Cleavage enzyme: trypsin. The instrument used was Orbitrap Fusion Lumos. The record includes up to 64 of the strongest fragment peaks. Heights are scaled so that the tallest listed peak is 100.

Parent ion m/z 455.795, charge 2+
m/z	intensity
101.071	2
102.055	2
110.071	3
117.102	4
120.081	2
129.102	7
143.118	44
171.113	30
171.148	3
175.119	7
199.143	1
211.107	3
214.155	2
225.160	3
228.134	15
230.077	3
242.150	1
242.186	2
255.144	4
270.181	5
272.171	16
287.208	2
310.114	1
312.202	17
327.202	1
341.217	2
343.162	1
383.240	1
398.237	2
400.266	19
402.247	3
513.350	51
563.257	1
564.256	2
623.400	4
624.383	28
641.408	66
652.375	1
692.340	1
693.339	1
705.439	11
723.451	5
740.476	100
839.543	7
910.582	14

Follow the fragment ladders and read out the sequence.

Precursor (2+) at m/z 455.795: neutral mass 909.575 Da.

Reading the y ions from the C-terminus, with water plus a proton (19.018) as the start:
y1 175.119: +156.101 = R
y2 272.171: +97.052 = P
y3 400.266: +128.095 = K
y4 513.350: +113.084 = L/I
y5 641.408: +128.058 = Q
y6 740.476: +99.068 = V
y7 839.543: +99.067 = V
The gap from the last y ion to the whole peptide (MH+) is 71.04, which corresponds to A

The b ions, taken from the N-terminus, build up from a proton (1.007):
b2 171.113: +170.106 = a gap that could be A + V, or G + L/I
b3 270.181: +99.068 = V
b4 398.237: +128.056 = Q

AVVQLKPR is the matched peptide, and its calculated mass is 909.576 Da. Telling L from I takes more than these masses.

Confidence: almost certain
Assignments: 175.119 [y1]; 272.171 [y2]; 400.266 [y3]; 513.350 [y4]; 641.408 [y5]; 740.476 [y6]; 839.543 [y7]; 171.113 [b2]; 270.181 [b3]; 398.237 [b4]; 255.144 [y2-NH3]; 383.240 [y3-NH3]; 624.383 [y5-NH3]; 723.451 [y6-NH3]; 143.118 [a2]; 242.186 [a3]; 910.582 [parent]; 171.148 [internal VV-CO]; 199.143 [internal VV]; 214.155 [internal QL-CO]; 228.134 [internal VQ]; 242.150 [internal QL]; 327.202 [internal VVQ]; 341.217 [internal VQL]; 101.071 [immonium Q]